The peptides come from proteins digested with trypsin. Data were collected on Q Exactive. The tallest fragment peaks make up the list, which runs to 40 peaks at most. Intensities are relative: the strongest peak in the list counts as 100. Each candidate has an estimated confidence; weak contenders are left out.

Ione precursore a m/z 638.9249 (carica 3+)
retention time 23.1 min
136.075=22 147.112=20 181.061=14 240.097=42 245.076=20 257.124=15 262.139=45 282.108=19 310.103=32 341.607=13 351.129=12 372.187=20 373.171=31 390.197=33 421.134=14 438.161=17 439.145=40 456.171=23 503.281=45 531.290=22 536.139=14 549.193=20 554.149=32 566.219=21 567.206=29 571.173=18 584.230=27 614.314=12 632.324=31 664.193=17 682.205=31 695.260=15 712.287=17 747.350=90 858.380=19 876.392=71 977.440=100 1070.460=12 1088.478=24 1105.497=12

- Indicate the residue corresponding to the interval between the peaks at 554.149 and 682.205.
  Subtraction gives 128.056, which matches the residue mass of glutamine (Q) (128.059).

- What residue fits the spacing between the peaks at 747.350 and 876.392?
  gap=129.042; residue=glutamate (E); residue mass=129.043

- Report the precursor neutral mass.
  In daltons, 1913.753, from (m/z − 1.00728) × 3.

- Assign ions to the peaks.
    147.112 y1 +K
  262.139 y2 +D
  390.197 y3 +Q
  503.281 y4 +L
  632.324 y5 +E
  747.350 y6 +D
  876.392 y7 +E
  977.440 y8 +T
  1105.497 y9 +Q
  554.149 b4
  682.205 b5 +Q
  372.187 y3-H2O
  373.171 y3-NH3
  614.314 y5-H2O
  858.380 y7-H2O
  1088.478 y9-NH3
  456.171 b4-H3PO4
  536.139 b4-H2O
  584.230 b5-H3PO4
  664.193 b5-H2O
  712.287 b6-H3PO4
  245.076 int. ED
  257.124 int. QQ

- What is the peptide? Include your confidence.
  1. QS(+79.97)EEQQQTEDELQDK (very strong)

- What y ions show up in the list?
  y1, y2, y3, y4, y5, y6, y7, y8 and y9.

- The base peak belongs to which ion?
  It is y8 at m/z 977.440: the last 8 residues (TEDELQDK), charge 1+.

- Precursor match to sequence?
  Calculated m/z: 638.9249; error: 0.0 ppm.

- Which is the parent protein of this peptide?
  Beta-casein (CSN2, P02666, Bos taurus), residues 49 to 63 (not unique: other genes encoding it, 1).